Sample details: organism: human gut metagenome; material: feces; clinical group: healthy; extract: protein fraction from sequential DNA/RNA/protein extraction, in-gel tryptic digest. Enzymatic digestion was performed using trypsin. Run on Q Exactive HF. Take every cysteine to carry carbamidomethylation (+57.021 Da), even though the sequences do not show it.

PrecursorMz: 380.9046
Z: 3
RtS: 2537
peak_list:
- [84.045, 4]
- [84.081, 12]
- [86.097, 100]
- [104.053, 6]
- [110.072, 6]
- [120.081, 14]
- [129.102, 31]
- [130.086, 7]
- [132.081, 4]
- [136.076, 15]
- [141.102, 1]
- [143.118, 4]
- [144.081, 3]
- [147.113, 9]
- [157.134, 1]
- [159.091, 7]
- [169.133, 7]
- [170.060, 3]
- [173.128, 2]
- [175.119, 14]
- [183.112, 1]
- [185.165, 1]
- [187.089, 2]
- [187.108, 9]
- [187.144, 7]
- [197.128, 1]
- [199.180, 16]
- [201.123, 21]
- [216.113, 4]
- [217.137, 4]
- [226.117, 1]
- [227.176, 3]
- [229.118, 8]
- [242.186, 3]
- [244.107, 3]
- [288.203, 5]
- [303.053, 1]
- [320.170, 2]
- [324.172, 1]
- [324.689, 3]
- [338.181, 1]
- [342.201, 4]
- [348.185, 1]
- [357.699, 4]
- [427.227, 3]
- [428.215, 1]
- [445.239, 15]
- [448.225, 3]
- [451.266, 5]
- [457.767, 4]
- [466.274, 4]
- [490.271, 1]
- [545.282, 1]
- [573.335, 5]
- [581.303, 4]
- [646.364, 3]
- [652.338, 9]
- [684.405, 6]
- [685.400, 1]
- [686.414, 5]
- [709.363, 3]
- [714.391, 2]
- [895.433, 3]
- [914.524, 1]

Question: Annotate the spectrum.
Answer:
mz,ion
147.113,y_1
348.185,y_3
445.239,y_4
573.335,y_5
686.414,y_6
914.524,y_8
457.767,y_8^2+
227.176,b_2
342.201,b_3
129.102,y_1-H2O
130.086,y_1-NH3
427.227,y_4-H2O
428.215,y_4-NH3
199.180,a_2
201.123,internal ID-CO
229.118,internal ID
242.186,internal LK
84.081,immonium K-NH3
86.097,immonium L/I

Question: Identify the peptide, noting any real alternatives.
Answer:
1. LIDILKPSNK - high, 99%
Probably co-isolated: IMGWADKYR, charge 3, m/z 380.53; its peaks: y_1 175.119, y_2 338.181, y_3 466.274, y_4 581.303, y_5 652.338, y_7 895.433